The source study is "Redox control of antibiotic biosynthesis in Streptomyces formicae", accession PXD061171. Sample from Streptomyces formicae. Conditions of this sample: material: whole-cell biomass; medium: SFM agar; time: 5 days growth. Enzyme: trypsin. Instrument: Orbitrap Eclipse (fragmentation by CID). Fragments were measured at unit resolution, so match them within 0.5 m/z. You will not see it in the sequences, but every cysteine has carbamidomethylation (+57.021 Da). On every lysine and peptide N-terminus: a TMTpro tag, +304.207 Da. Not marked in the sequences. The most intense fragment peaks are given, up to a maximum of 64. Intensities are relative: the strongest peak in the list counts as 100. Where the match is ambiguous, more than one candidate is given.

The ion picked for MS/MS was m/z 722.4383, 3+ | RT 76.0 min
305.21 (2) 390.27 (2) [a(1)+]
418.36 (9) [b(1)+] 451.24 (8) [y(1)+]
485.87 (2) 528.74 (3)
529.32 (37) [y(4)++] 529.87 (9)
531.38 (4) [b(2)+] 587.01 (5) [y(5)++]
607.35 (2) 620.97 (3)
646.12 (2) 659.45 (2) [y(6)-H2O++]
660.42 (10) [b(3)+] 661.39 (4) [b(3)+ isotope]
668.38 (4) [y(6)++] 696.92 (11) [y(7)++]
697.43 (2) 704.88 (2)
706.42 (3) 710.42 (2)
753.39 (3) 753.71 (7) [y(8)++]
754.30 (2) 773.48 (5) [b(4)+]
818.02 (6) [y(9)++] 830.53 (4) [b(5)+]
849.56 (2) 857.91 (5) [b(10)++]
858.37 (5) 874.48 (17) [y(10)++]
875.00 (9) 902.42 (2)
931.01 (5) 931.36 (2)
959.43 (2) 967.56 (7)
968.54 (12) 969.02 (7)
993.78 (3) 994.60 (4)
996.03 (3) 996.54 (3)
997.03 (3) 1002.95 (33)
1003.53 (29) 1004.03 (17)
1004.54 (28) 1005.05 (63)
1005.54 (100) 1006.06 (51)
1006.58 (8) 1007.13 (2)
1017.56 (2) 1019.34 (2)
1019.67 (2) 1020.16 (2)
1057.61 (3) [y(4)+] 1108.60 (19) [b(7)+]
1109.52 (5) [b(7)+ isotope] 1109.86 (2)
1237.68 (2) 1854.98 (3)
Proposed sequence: ILEIGYDSSKK
Est. probability: 0.99
Next best: none found
Chemical formula: C80[13C]21H168N16[15N]6O28; Error: +0.3 ppm; Intensity explained: 27%; Protein match: S-adenosylmethionine synthase (metK, A0A291Q450); Protein positions: 73-83